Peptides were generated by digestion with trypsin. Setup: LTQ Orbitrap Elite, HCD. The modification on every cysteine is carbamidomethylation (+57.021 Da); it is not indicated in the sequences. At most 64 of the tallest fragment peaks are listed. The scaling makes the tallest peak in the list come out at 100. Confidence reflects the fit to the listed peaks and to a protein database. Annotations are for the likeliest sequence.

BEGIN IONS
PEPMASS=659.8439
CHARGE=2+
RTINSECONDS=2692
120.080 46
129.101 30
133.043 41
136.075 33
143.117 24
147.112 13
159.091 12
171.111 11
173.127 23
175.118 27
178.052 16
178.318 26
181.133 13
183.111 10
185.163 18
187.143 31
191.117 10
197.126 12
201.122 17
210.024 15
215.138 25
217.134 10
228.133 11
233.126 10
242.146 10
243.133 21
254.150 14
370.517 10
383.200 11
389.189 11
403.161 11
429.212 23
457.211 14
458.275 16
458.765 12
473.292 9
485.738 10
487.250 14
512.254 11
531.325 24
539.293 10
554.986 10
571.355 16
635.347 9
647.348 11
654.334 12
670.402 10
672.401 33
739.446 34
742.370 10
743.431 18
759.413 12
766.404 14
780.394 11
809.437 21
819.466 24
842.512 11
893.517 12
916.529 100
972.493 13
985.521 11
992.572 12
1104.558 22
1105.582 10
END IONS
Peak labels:
| m/z | ion |
|---|---|
| 120.08 | imm. F |
| 133.04 | imm. C(cam) |
| 175.12 | y1 |
| 215.14 | a2 |
| 243.13 | b2 |
| 403.16 | b3 |
| 458.28 | y4 |
| 458.77 | y8^2+ |
| 571.36 | y5 |
| 672.40 | y6 |
| 819.47 | y7 |
| 916.53 | y8 |
Possible sequences:
- ELCPFTLPSVR [almost certain]
PTMs: only the fixed ones
Theoretical neutral mass: 1317.6751 Da
Precursor error: -1.4 ppm
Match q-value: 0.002
Neutral mass: 1317.673 Da
Order not fixed by the main ion series: E1-L2, P8-V10